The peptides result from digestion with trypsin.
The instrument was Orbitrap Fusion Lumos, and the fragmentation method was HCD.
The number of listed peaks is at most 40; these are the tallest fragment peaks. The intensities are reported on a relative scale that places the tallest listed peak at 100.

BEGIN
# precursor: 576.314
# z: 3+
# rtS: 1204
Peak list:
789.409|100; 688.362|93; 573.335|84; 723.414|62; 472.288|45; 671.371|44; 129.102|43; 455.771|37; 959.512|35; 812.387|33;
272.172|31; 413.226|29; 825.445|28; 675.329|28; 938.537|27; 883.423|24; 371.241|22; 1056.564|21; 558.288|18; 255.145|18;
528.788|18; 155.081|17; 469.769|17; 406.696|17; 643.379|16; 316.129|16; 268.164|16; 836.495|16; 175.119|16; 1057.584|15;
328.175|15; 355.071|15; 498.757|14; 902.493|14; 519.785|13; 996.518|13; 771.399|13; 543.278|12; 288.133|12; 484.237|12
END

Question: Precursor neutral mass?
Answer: Neutral mass = 3 × (m/z − 1.00728) = 1725.920 Da.

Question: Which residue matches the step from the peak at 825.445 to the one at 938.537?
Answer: Difference 113.092, in line with leucine or isoleucine (L/I) (residue mass 113.084).

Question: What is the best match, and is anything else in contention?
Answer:
1. KGEKDIPGLTDTTVPR: 0.99

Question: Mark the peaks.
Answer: [(175.119, "y1"), (272.172, "y2"), (371.241, "y3"), (472.288, "y4"), (573.335, "y5"), (688.362, "y6"), (789.409, "y7"), (902.493, "y8"), (959.512, "y9"), (1056.564, "y10"), (528.788, "y10^2"), (558.288, "b5"), (671.371, "b6"), (825.445, "b8"), (413.226, "b8^2"), (938.537, "b9"), (469.769, "b9^2"), (255.145, "y2-NH3"), (519.785, "y10-H2O^2"), (643.379, "a6"), (155.081, "internal PG"), (268.164, "internal IPG"), (484.237, "internal PGLTD")]